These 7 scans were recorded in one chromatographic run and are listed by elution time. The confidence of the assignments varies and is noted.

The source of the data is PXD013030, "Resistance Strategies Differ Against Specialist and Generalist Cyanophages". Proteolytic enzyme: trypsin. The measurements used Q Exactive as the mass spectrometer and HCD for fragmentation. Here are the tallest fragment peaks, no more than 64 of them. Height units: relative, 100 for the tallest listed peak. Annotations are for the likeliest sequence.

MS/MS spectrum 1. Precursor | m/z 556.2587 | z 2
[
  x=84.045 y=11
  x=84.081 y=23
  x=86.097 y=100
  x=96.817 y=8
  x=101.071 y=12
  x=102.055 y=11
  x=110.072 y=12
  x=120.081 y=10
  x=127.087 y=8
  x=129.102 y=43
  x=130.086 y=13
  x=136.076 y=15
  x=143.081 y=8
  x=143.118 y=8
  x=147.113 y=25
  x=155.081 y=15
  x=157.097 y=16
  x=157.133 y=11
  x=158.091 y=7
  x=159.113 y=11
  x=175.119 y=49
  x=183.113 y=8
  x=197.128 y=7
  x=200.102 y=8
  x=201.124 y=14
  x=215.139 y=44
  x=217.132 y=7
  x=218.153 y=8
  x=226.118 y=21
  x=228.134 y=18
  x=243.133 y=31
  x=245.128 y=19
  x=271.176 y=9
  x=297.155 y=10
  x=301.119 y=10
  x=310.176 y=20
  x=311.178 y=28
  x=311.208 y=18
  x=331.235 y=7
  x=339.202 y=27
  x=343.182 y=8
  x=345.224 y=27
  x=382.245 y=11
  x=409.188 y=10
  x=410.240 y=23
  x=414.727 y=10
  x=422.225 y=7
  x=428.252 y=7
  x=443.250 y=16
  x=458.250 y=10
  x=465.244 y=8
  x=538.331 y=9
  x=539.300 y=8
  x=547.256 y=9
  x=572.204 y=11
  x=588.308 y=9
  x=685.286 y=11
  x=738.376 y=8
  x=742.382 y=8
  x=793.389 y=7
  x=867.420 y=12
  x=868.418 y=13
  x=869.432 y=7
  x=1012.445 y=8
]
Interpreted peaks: 84.045 immonium Q-NH3, 84.081 immonium K-NH3, 86.097 immonium L/I, 101.071 immonium Q, 129.102 a2, 130.086 y1-NH3, 147.113 y1, 157.097 b2, 200.102 internal-GAA, 228.134 b3, 547.256 prec-H2O^2+, 572.204 y4, 685.286 y5, 738.376 b8-CH4SO, 1012.445 y9
Matches:
1. VGAAQIDM(+15.99)M(+31.99)K - 0.75

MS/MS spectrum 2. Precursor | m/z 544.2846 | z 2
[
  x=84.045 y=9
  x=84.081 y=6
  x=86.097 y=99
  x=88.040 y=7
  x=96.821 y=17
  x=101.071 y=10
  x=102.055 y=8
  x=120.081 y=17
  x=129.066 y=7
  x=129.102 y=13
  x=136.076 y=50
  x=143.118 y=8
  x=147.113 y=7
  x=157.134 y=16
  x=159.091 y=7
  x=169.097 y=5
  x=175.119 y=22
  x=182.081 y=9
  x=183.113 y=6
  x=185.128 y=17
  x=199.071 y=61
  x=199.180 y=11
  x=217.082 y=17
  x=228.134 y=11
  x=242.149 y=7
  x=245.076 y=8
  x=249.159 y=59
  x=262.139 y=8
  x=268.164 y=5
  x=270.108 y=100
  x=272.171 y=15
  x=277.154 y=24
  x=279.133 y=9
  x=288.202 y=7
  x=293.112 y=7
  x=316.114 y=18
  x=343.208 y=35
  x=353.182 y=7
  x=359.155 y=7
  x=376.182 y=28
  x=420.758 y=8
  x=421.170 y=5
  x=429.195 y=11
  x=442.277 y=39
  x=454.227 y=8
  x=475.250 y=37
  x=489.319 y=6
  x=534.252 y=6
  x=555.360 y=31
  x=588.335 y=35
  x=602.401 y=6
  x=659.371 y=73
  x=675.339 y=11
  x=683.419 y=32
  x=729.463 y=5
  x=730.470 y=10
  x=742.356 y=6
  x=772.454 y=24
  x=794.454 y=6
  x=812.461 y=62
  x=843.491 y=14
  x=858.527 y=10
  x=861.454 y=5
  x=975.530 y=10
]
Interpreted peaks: 84.081 immonium K-NH3, 86.097 immonium L/I, 88.040 a1, 129.102 y1-H2O, 147.113 y1, 217.082 a2, 245.076 b2, 262.139 y2, 316.114 b3, 359.155 y3-NH3, 376.182 y3, 429.195 b4, 475.250 y4, 588.335 y5, 659.371 y6, 772.454 y7, 843.491 y8
Matches:
1. DT(+27.99)ALAIVNDK - 0.60
2. (+27.99)-DTALAIVNDK - 0.25

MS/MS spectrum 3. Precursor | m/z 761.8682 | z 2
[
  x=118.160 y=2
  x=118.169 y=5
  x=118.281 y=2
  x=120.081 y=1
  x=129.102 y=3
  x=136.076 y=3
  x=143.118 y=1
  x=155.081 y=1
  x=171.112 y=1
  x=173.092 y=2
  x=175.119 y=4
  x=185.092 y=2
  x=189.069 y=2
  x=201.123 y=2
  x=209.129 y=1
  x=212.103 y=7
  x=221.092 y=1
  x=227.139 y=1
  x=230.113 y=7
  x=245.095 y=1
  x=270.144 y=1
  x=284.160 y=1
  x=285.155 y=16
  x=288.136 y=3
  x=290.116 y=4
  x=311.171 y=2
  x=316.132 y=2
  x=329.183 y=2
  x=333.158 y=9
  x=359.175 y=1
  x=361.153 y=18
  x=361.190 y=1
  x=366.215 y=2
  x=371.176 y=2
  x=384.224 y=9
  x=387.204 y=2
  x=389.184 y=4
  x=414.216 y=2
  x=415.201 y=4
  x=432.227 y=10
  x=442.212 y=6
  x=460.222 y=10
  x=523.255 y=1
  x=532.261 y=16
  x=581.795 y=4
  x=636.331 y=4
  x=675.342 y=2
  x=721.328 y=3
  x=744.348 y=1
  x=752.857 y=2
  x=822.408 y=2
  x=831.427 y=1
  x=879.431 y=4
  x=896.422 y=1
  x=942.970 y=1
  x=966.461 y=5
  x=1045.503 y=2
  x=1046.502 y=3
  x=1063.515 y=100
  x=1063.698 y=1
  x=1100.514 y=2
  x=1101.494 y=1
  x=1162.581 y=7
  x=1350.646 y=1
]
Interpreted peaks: 155.081 b2-H2O, 173.092 b2, 175.119 y1, 185.092 internal-PS, 189.069 internal-GM, 212.103 b3-H2O, 230.113 b3, 284.160 internal-VPS, 288.136 internal-GMV, 290.116 internal-TGM, 333.158 a4, 361.153 b4, 389.184 internal-TGMV, 415.201 internal-MVPS, 432.227 a5, 442.212 b5-H2O, 460.222 b5, 523.255 y10-H2O^2+, 532.261 y10^2+, 581.795 y11^2+, 636.331 y6, 752.857 prec-H2O^2+, 822.408 y7, 879.431 y8, 966.461 y9, 1045.503 y10-H2O, 1046.502 y10-H2O isotope, 1063.515 y10, 1162.581 y11, 1350.646 y13
Matches:
1. ATGMVPSGWSATTTR - 0.99

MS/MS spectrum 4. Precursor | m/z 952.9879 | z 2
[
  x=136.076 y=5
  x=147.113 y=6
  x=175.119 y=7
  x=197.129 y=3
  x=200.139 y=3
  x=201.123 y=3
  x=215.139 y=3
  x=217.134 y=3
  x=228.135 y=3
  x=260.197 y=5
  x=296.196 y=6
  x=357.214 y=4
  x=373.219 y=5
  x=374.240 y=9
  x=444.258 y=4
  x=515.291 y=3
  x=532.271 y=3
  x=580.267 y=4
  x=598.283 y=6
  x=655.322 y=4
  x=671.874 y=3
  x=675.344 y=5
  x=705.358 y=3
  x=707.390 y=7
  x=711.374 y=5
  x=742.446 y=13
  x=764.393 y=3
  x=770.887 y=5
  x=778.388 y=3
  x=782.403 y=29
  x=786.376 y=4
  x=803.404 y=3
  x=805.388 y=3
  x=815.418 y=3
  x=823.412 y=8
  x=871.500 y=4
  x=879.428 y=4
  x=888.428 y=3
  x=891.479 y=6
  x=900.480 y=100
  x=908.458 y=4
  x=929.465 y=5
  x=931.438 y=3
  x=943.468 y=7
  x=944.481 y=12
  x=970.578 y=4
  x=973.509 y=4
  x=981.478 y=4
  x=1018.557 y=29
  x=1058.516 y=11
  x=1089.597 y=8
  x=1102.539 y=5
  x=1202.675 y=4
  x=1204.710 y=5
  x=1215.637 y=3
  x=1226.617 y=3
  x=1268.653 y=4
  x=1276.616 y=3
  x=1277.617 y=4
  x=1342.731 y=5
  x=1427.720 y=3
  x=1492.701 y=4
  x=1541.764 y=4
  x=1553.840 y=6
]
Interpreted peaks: 175.119 y1, 197.129 b2-H2O, 215.139 b2, 296.196 b3-H2O, 373.219 y3, 444.258 y4, 515.291 y5, 888.428 b9, 944.481 prec-NH3^2+, 1276.616 y12, 1277.617 y12 isotope, 1492.701 y14
Matches:
1. LTVVN(+0.98)TGSDM(+15.99)ELLAAPTR - 0.35

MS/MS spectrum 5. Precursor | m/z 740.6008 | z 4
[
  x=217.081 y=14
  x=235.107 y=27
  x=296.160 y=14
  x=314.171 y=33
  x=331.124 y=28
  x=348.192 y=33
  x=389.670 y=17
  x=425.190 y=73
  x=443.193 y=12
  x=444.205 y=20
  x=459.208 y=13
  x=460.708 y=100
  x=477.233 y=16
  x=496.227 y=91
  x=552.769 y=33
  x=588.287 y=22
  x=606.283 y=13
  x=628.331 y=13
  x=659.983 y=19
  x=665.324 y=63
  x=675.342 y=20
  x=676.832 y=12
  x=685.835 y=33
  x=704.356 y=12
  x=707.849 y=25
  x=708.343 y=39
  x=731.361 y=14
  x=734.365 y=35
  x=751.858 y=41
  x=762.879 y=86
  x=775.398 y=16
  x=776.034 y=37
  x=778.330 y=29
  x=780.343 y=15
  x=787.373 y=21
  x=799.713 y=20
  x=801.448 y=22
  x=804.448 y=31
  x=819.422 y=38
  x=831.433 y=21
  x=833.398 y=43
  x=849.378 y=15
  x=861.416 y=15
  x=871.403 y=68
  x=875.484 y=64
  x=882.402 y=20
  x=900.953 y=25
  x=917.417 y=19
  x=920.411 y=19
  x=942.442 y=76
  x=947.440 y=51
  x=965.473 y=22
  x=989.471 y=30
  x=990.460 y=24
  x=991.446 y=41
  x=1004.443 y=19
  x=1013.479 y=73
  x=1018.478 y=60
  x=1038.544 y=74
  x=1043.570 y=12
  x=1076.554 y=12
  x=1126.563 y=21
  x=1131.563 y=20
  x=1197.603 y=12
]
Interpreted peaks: 296.160 b3-H2O, 314.171 b3, 443.193 b4-H2O, 459.208 y8^2+, 659.983 y17^3+, 665.324 y6, 776.034 y20^3+, 799.713 y21^3+, 833.398 y22^3+, 882.402 y23^3+, 917.417 y8, 989.471 y17^2+, 1004.443 y9
Matches:
1. EALM(+15.99)TAPNHPWVFETTLSHDPGSNYK at M+1 - 0.80

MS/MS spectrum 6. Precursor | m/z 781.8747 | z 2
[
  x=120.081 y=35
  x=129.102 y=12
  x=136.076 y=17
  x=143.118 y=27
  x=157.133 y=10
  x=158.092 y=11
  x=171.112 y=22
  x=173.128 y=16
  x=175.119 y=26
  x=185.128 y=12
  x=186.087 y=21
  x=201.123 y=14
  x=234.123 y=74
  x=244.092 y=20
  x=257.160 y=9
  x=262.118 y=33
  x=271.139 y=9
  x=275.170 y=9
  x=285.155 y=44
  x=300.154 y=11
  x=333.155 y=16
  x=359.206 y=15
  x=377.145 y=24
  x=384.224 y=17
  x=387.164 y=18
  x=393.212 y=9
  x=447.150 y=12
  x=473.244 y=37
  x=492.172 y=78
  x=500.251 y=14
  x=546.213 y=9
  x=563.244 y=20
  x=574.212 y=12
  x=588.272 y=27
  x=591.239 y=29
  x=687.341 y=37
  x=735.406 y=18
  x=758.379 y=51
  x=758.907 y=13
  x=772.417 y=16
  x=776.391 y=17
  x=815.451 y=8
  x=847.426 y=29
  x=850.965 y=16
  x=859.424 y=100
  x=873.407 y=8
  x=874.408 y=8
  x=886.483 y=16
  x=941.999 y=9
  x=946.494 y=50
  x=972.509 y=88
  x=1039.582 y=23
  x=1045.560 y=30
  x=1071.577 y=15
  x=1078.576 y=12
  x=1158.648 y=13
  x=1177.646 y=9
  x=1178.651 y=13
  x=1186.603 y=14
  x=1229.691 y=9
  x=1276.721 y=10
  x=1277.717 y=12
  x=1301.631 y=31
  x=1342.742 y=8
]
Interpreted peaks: 120.081 immonium F, 143.118 internal-AV-CO, 158.092 y1-NH3, 171.112 internal-AV, 175.119 y1, 234.123 a2, 262.118 b2, 359.206 y3, 377.145 b3, 473.244 y4, 492.172 b4, 563.244 a5, 588.272 y5, 591.239 b5, 687.341 y6, 758.379 y7, 859.424 y8, 972.509 y9, 1071.577 y10, 1186.603 y11, 1301.631 y12
Matches:
1. (+57.02)-GFDDVLTAVDNPSR - 0.65

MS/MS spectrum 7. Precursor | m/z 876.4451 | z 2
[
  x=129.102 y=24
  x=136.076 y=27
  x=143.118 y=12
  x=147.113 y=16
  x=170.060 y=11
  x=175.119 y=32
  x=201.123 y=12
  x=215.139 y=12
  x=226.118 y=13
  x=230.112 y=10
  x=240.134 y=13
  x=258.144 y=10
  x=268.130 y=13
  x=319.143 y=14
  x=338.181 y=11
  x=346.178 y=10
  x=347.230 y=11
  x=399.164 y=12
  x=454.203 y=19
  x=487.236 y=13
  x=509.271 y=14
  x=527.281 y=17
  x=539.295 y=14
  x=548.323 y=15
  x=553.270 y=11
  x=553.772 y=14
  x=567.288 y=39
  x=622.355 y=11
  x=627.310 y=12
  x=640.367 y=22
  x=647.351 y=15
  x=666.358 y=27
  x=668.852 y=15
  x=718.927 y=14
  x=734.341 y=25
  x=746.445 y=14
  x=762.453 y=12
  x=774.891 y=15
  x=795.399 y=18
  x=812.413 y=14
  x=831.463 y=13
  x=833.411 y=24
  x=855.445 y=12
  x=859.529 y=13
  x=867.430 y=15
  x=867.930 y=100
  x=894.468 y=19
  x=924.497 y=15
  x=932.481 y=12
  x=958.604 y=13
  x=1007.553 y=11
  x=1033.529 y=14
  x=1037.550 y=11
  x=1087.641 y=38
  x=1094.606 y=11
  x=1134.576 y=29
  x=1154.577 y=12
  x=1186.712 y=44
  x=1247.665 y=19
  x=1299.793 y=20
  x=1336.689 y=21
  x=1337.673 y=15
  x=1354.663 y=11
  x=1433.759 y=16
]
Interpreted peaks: 136.076 immonium Y, 175.119 y1, 226.118 b2, 338.181 y2, 539.295 y9-NH3^2+, 548.323 y4, 812.413 y14^2+, 867.430 prec-H2O^2+, 867.930 prec-NH3^2+, 924.497 y7, 1094.606 y9
Matches:
1. (+57.02)-APAVM(+15.99)DGLFQTPIYR - 0.70